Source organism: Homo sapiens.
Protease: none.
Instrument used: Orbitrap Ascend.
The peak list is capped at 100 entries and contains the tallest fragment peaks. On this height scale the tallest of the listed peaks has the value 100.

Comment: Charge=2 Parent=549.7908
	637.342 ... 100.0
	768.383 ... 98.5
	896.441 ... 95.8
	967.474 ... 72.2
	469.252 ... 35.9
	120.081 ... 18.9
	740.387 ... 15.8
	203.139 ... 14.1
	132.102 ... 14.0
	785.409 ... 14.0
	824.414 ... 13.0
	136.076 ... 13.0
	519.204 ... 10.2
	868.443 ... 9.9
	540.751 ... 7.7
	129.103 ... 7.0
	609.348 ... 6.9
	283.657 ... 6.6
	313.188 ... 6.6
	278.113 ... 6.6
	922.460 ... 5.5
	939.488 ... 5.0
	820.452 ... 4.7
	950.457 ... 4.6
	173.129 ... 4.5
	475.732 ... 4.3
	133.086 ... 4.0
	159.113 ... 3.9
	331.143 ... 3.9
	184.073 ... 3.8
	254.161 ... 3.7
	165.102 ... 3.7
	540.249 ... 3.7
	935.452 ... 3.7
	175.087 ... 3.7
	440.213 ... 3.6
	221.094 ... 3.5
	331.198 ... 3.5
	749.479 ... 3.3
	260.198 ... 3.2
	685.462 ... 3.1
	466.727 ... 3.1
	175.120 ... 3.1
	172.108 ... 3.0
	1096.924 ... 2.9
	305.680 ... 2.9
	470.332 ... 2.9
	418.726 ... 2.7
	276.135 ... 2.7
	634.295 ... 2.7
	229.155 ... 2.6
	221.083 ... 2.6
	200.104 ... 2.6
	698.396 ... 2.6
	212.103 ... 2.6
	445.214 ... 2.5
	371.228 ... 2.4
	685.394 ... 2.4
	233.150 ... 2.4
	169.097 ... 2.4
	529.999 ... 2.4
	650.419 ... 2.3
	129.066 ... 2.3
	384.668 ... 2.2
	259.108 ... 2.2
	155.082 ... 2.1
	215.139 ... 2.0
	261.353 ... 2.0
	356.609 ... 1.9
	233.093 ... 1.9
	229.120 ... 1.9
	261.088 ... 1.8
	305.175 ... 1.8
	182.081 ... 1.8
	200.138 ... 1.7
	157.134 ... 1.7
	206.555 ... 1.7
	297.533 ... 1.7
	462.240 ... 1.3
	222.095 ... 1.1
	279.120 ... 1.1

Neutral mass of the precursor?
1097.567 Da, calculated as (m/z − 1.00728) × 2.

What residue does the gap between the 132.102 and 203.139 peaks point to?
That is a gap of 71.037, so it matches alanine (A) (residue mass 71.037).

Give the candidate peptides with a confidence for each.
RPTNPAMQAL (very strong)

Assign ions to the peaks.
y1+ +L at 132.102, y2+ +A at 203.139, y3+ +Q at 331.198, y4+ +M at 462.240, b2+ +RP at 254.161, b4+ +TN at 469.252, b5++ +P at 283.657, b6+ +A at 637.342, b7+ +M at 768.383, b8+ +Q at 896.441, b9+ +A at 967.474, y3-H2O+ at 313.188, y4-NH3+ at 445.214, b8-NH3++ at 440.213, b9-NH3+ at 950.457, b9-NH3++ at 475.732, a6+ at 609.348, a7+ at 740.387, a8+ at 868.443, a9+ at 939.488, internal PA at 169.097, internal QA-CO at 172.108, internal QA at 200.104, internal NP at 212.103, internal AMQ at 331.143

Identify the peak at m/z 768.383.
The peak at m/z 768.383 comes from b7+, that is, the first 7 residues (RPTNPAM), charge 1+.

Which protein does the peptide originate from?
Serine/threonine-protein kinase SIK2 (SIK2, Q9H0K1), residues 556 to 565.